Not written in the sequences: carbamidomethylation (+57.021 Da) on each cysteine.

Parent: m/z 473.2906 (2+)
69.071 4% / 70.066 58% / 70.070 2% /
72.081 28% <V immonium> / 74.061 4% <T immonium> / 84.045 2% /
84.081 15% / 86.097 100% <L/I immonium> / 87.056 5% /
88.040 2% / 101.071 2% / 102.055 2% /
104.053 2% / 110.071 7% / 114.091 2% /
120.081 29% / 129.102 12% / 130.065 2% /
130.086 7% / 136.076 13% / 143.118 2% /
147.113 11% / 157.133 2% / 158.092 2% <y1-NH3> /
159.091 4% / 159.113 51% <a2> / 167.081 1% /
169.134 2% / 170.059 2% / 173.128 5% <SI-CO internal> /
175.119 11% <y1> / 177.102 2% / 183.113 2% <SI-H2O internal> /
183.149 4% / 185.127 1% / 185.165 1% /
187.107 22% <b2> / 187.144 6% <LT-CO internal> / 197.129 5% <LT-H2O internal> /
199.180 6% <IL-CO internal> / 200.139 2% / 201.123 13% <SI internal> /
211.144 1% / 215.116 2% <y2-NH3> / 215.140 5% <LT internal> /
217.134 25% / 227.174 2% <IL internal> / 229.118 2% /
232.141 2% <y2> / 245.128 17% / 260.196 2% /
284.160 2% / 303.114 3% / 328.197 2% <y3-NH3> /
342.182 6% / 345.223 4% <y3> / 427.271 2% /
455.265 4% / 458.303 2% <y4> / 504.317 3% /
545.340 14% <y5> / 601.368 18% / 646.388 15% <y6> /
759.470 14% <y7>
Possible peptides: {"SVLTSILGR": 0.99}
Formula: C41H76N12O13
Intensity explained: 53%
Bond coverage: 7 of 8
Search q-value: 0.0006
Neutral mass: 944.567 Da
Stretches of unproven order: S1-V2

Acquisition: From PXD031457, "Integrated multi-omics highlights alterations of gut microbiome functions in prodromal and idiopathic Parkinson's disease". Sample conditions: organism: human gut metagenome; material: feces. Protease: trypsin. Acquisition was done on Q Exactive HF.